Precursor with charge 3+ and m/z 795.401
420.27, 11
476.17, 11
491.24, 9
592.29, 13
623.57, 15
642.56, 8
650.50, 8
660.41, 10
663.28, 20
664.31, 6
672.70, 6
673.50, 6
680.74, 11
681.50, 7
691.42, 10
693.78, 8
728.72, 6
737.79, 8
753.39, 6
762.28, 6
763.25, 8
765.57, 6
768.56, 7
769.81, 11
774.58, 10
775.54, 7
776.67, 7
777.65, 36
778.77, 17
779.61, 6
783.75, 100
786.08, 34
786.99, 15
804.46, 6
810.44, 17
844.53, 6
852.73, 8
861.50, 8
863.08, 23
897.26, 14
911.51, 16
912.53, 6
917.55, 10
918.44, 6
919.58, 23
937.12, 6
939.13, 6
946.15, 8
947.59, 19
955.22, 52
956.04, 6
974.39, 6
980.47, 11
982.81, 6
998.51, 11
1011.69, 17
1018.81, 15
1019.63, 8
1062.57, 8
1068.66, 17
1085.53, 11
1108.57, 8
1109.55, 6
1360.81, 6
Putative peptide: M(ox)TNIALNKPTAQSSTFATAASSR [very high]
Formula: C99H166N30O36S
Monoisotopic mass: 2383.1802 Da
Share of listed intensity explained: 44%
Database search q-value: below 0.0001
Measured neutral mass: 2383.181 Da
What each peak is: 420.27 (y_4) | 491.24 (y_5) | 592.29 (y_6) | 663.28 (y_7) | 810.44 (y_8) | 911.51 (y_9) | 998.51 (y_10) | 1085.53 (y_11) | 863.08 (y_17(2+)) | 919.58 (y_18(2+)) | 955.22 (y_19(2+)) | 1011.69 (y_20(2+)) | 1068.66 (y_21(2+)) | 476.17 (b_4) | 660.41 (b_6) | 650.50 (b_12(2+)) | 737.79 (b_14(2+)) | 861.50 (b_16(2+)) | 897.26 (b_17(2+)) | 947.59 (b_18(2+)) | 1018.81 (b_20(2+)) | 980.47 (y_10-H2O) | 946.15 (y_19-H2O(2+)) | 664.31 (y_7+i) | 912.53 (y_9+i)

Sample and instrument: Organisms in this study: Bathymodiolus thermophilus and Bathymodiolus azoricus. The sample: material: gill tissue. The proteins were cleaved with trypsin. Fragment masses are of low resolution, good to about 0.5 m/z.